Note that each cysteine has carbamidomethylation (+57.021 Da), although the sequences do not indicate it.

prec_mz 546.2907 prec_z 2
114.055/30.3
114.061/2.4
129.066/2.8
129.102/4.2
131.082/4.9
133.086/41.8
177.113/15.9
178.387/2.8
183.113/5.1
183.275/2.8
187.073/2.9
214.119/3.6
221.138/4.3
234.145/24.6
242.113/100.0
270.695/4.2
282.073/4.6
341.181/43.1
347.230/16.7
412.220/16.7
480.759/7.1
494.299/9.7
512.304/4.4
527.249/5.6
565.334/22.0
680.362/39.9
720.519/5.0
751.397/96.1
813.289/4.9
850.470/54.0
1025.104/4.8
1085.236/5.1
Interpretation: [+42.0106]-AQVADAFLSK, 0.99
Modified residues: acetylation on the N-terminus
Elemental formula: C49H78N12O16
Bonds covered: 8 of 9
From protein: Conserved oligomeric Golgi complex subunit 6 (COG6, Q9Y2V7)
Protein positions: 150-159
Measured neutral mass: 1090.567 Da
Residues the ladder does not order: S9-K10
Peak annotations: 114.055 b1, 129.102 y1-18, 187.073 AD internal, 214.119 a2, 234.145 y2, 242.113 b2, 341.181 b3, 347.230 y3, 412.220 b4, 480.759 y9-18(2+), 494.299 y4, 527.249 b5, 565.334 y5, 680.362 y6, 751.397 y7, 850.470 y8

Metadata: Source organism: Homo sapiens. Digest: trypsin. Which fragmentation method? HCD.